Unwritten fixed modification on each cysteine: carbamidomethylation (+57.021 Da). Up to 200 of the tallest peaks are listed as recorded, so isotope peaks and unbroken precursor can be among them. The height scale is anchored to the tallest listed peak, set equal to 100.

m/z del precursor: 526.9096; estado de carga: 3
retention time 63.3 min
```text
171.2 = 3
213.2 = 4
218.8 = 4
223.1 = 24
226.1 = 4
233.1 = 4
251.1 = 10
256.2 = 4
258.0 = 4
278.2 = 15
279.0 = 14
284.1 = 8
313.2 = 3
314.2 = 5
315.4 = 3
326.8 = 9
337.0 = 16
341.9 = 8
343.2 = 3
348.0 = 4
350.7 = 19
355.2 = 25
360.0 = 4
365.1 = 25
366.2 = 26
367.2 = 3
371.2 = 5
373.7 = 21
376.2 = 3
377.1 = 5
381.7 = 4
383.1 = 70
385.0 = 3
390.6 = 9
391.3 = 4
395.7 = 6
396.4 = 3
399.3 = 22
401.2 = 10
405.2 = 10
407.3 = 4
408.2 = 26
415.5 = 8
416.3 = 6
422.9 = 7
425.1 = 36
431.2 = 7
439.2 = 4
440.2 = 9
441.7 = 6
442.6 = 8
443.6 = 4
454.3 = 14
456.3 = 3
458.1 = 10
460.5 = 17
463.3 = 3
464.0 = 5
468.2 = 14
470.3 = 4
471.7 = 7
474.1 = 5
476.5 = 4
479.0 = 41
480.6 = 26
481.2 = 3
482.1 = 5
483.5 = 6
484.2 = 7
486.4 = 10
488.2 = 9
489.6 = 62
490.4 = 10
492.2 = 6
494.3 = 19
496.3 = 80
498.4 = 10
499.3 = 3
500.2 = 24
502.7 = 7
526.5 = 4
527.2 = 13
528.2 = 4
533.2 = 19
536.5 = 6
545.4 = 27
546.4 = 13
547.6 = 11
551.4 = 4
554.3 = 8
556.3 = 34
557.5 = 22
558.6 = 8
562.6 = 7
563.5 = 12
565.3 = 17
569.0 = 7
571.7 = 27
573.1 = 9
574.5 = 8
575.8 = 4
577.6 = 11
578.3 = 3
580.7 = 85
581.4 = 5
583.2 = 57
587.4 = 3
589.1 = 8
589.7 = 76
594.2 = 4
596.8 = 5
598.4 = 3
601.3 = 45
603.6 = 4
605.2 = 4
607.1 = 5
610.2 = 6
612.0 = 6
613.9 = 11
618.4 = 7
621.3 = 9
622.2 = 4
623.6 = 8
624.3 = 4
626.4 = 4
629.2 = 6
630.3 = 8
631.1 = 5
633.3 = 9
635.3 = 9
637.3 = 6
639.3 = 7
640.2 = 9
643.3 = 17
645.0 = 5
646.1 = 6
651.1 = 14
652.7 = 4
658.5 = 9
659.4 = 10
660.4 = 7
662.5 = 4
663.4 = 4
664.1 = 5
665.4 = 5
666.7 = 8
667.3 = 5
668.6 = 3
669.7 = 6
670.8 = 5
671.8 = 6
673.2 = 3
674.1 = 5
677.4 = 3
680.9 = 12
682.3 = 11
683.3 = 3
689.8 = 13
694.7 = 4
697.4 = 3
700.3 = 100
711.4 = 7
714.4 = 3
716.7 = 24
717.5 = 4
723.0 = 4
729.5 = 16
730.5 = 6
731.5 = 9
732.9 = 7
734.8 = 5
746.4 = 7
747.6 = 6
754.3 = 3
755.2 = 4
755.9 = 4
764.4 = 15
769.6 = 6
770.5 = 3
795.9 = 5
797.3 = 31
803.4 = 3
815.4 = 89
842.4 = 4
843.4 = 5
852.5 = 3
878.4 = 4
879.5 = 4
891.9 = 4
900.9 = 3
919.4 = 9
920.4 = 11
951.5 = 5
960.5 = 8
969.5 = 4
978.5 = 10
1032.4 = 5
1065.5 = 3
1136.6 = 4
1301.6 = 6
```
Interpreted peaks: 278.2 y2, 425.1 y3, 556.3 y4, 643.3 y5, 700.3 y6, 350.7 y6^2+, 815.4 y7, 978.5 y8, 489.6 y8^2+, 1065.5 y9, 533.2 y9^2+, 589.7 y10^2+, 689.8 y12^2+, 401.2 b4, 601.3 b6, 764.4 b7, 879.5 b8, 440.2 b8^2+, 1301.6 b12, 682.3 y6-H2O, 496.3 b5-H2O, 383.1 b7^2+ or b4-H2O, 408.2 y7^2+ or y3-NH3
Best match: EATVLSYDGSMFMK
Estimated probability: 99%
PTMs: none
Molecular formula: C69H107N15O23S2
Monoisotopic mass: 1577.7106 Da
Intensity explained: 33%
Cleavages seen: 10 of 13
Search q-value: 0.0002
Neutral mass: 1577.707 Da
Residues the ladder does not order: E1-A2, T3-V4, M13-K14

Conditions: Species in the dataset: Mus musculus and Rattus norvegicus. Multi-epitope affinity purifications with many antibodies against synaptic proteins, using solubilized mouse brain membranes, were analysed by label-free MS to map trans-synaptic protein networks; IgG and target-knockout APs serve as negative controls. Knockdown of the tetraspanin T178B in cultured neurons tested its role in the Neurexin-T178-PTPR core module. Sample conditions: material: brain membrane fraction; treatment: affinity purification with anti-NRX1A; method: Orbitrap Elite, CID top10. Protease used: trypsin. MS2 fragmentation method: CID. Low-resolution MS/MS; allow 0.5 m/z on fragment masses.